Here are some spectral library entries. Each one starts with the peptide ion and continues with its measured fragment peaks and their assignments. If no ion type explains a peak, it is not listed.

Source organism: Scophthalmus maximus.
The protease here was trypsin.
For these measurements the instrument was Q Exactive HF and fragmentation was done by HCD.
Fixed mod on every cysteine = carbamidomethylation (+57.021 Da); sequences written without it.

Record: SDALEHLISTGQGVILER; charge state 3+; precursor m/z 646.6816
110.071	30	imm H
175.118	28	y1
201.123	20	int. IS
203.066	23	b2
213.160	16	int. VI
274.105	14	b3
398.732	20	y7-H2O 2+
417.247	29	y3
530.329	83	y4
629.402	20	y5
653.284	18	b6
686.421	100	y6
766.383	36	b7
814.472	23	y7
871.492	29	y8
879.459	42	b8
948.494	19	b9-H2O
Confidence in the match: 99%

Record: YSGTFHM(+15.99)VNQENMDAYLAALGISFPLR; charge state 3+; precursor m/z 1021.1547
120.081	27	imm F
136.076	26	imm Y
175.119	17	y1
201.123	7	int. IS
385.256	16	y3
532.324	27	y4
619.359	37	y5
712.807	10	b12 2+
732.445	29	y6
789.462	100	y7
835.838	13	b14 2+
862.344	6	b15-H2O 2+
862.850	13	b15-NH3 2+
871.357	21	b15 2+
902.549	44	y8
939.403	17	b8
952.888	11	b16 2+
973.586	47	y9
1015.495	7	parent-NH3 3+
1044.629	62	y10
1157.704	30	y11
1310.570	7	b11
1320.750	13	y12
1391.798	8	y13
Confidence in the match: 98%

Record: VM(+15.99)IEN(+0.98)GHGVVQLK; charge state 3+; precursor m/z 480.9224
110.071	38	imm H
129.102	71	y1-H2O
130.087	34	y1-NH3
147.113	77	y1
183.113	59	b2-CH4SO
247.112	91	b2
260.199	29	y2
358.161	30	int. IEN(+0.98)
360.194	11	b3
388.258	17	y3
390.740	30	y7 2+
419.253	31	y8 2+
459.590	100	parent-CH4SO 3+
476.764	91	y9 2+
532.280	79	y10-H2O 2+
541.284	73	y10 2+
588.822	15	y11-H2O 2+
597.828	88	y11 2+
639.343	26	y12-CH4SO 2+
643.414	69	y6
671.346	58	y12 2+
837.493	12	y8
952.522	63	y9
1081.563	28	y10
Confidence in the match: 99%

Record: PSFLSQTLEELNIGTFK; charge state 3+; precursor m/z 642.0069
120.081	38	imm F
129.102	23	y1-H2O
130.086	11	y1-NH3
147.113	22	y1
185.092	10	b2
187.144	19	int. TL-CO
197.129	8	int. TL-H2O
200.139	9	int. LN-CO
201.123	10	int. LS
215.139	15	int. TL
228.135	9	int. LN
241.082	8	int. EE-H2O
243.134	14	int. LE
259.093	11	int. EE
294.182	14	y2
314.150	9	b3-H2O
332.160	24	b3
395.230	29	y3
417.249	13	a4
445.247	29	b4
452.250	43	y4
514.269	14	b5-H2O
532.279	15	b5
565.336	31	y5
660.336	27	b6
662.345	11	y6-NH3
679.376	66	y6
743.371	56	b7-H2O
761.381	44	b7
792.458	49	y7
856.456	12	b8-H2O
903.497	12	y8-H2O
904.489	8	y8-NH3
921.507	61	y8
1003.512	9	b9
1032.538	18	y9-H2O
1050.548	100	y9
1132.550	20	b10
1163.627	19	y10
Confidence in the match: 99%

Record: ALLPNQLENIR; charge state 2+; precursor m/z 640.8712
157.133	26	a2
175.119	10	y1
185.128	51	b2
212.103	11	int. PN
215.138	4	int. LE-CO
243.135	3	int. LE
288.201	3	y2
298.212	5	b3
340.159	6	int. PNQ
402.244	4	y3
483.753	9	y8-NH3 2+
492.267	75	y8 2+
531.289	11	y4
548.812	16	y9 2+
644.372	13	y5
772.430	14	y6
869.441	3	y7-NH3
886.472	20	y7
966.493	4	y8-NH3
983.527	100	y8
1096.604	7	y9
Confidence in the match: 99%